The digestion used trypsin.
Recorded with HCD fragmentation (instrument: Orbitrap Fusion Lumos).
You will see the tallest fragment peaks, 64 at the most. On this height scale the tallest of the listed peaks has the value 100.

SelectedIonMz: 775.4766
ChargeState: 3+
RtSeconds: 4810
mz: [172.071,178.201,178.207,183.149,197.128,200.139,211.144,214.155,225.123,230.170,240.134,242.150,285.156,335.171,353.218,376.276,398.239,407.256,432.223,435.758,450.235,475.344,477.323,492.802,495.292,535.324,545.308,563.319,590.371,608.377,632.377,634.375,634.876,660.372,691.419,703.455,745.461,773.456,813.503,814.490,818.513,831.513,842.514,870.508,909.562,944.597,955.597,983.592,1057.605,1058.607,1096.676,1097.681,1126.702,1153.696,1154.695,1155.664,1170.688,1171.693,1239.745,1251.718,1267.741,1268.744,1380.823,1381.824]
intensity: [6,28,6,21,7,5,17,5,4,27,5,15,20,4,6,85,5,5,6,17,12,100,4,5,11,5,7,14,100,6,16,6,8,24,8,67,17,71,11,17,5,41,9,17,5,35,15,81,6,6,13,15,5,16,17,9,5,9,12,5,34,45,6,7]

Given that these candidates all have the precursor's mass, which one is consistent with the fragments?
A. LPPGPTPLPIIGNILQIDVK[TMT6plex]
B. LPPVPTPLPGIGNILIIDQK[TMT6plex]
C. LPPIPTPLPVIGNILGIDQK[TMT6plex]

A, peptide LPPGPTPLPIIGNILQIDVK[TMT6plex]. In terms of matched b and y ions, the counts are 16 for A, 2 for B and 2 for C.

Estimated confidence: 0.95
Fragment ions:
* 172.071 = internal GN
* 183.149 = a_2
* 211.144 = b_2
* 214.155 = internal LQ-CO
* 230.170 = intact tag
* 242.150 = internal LQ
* 285.156 = internal IGN
* 376.276 = y_1
* 398.239 = internal IIGN
* 407.256 = y_5-H2O^2+
* 450.235 = internal PPGPT
* 475.344 = y_2
* 495.292 = internal PIIGN
* 535.324 = a_6
* 545.308 = b_6-H2O
* 563.319 = b_6
* 590.371 = y_3
* 608.377 = internal PIIGNI
* 632.377 = a_7
* 660.372 = b_7
* 703.455 = y_4
* 745.461 = a_8
* 773.456 = b_8
* 813.503 = y_5-H2O
* 814.490 = y_5-NH3
* 831.513 = y_5
* 842.514 = a_9
* 870.508 = b_9
* 944.597 = y_6
* 955.597 = a_10
* 983.592 = b_10
* 1096.676 = b_11
* 1097.681 = b_11 M+1
* 1153.696 = b_12
* 1154.695 = y_8-NH3
* 1239.745 = a_13
* 1267.741 = b_13
* 1268.744 = b_13 M+1
* 1380.823 = b_14
* 1381.824 = b_14 M+1